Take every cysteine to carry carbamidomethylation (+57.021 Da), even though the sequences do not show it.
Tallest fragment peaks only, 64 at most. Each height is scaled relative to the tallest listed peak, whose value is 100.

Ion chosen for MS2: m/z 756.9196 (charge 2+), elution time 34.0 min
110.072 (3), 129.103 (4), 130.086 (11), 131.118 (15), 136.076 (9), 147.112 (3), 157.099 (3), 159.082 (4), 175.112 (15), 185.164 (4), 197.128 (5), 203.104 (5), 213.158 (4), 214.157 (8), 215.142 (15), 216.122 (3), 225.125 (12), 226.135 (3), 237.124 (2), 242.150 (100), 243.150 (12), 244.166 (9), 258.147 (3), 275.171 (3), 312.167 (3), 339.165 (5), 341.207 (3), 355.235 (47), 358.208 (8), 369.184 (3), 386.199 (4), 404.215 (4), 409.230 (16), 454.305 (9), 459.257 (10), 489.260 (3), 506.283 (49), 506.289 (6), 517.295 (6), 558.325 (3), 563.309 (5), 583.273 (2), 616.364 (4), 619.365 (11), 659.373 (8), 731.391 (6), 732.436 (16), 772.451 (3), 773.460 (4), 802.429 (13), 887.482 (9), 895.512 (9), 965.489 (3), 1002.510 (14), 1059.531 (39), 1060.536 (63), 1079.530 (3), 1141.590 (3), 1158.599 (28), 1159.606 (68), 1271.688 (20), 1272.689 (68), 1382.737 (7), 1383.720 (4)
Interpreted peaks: 147.112 -> y1 | 244.166 -> y2 | 358.208 -> y3 | 459.257 -> y4 | 558.325 -> y5 | 659.373 -> y6 | 772.451 -> y7 | 887.482 -> y8 | 1002.510 -> y9 | 1059.531 -> y10 | 1158.599 -> y11 | 1271.688 -> y12 | 242.150 -> b2 | 355.235 -> b3 | 454.305 -> b4 | 129.103 -> y1-H2O | 130.086 -> y1-NH3 | 225.125 -> b2-NH3 | 214.157 -> a2 | 157.099 -> internal VG | 185.164 -> internal IV-CO | 213.158 -> internal IV
Peptide candidates:
1. IQIVGDDLTVTNPK [0.99]
Mods: none | Error: +3.4 ppm | Share of listed intensity explained: 42% | Cleavages seen: 12 of 13

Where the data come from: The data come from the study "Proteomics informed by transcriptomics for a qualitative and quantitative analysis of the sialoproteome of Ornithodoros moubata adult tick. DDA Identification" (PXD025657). This sample is of Ornithodoros moubata origin. Sample details: material: saliva; time: adult. Enzyme: trypsin. Acquisition instrument: TripleTOF 6600.